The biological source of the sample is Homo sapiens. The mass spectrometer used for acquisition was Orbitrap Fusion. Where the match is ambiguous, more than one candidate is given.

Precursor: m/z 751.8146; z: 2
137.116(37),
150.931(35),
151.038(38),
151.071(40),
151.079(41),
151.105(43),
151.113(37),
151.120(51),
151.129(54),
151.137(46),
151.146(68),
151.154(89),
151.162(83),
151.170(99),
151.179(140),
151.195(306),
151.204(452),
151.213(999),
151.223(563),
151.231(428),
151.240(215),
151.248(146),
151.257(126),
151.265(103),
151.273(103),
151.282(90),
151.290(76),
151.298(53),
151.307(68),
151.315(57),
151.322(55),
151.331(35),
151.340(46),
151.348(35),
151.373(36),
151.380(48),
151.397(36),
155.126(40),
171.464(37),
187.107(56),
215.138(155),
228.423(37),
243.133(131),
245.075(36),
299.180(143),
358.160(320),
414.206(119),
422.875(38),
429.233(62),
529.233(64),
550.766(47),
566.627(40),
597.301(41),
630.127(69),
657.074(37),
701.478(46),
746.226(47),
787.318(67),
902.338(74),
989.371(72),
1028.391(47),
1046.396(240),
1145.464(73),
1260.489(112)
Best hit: IEDVGSDEEDDSGK[+8.0142]
Posterior probability: 99%
Modified residues: a heavy SILAC label on K14
Error: -0.1 ppm
Backbone bonds with an ion: 10 of 13
Measured neutral mass: 1501.615 Da
What each peak is: {"358.160": "b3", "1046.396": "y10", "215.138": "a2", "299.180": "y3", "243.133": "b2", "414.206": "y4", "1260.489": "y12", "902.338": "y8", "1145.464": "y11", "989.371": "y9", "787.318": "y7", "529.233": "y5", "1028.391": "y10-H2O", "155.126": "y1", "137.116": "y1-H2O"}